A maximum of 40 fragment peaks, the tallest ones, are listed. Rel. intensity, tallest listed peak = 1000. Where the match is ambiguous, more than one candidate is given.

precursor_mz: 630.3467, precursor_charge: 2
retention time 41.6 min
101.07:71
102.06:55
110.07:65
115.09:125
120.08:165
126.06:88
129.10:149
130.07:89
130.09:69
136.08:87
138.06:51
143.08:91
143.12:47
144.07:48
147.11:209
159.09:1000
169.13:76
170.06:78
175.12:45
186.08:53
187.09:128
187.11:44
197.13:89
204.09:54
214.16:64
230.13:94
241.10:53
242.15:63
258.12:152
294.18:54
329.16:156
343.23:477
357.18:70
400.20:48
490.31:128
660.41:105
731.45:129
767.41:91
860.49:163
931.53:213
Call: AAWAEAGLFPVK (confidence 0.99)
Modified residues: none; Elemental formula: C61H90N14O15; Calculated monoisotopic mass: 1258.6710 Da; Neutral mass: 1258.679 Da; Order not fixed by the main ion series: G7-L8, P10-V11
Fragment ions: 147.11 [y1 +K]; 343.23 [y3 +PV]; 490.31 [y4 +F]; 660.41 [y6 +GL]; 731.45 [y7 +A]; 860.49 [y8 +E]; 931.53 [y9 +A]; 143.08 [b2 +AA]; 329.16 [b3 +W]; 400.20 [b4 +A]; 129.10 [y1-H2O]; 130.09 [y1-NH3]; 115.09 [a2]; 169.13 [PV-CO internal]; 197.13 [PV internal]; 230.13 [AW-CO internal]; 242.15 [AGL internal]; 258.12 [AW internal]; 102.06 [immonium E]; 120.08 [immonium F]; 159.09 [immonium W]

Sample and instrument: Cleavage enzyme: trypsin. Recorded on Q Exactive HF.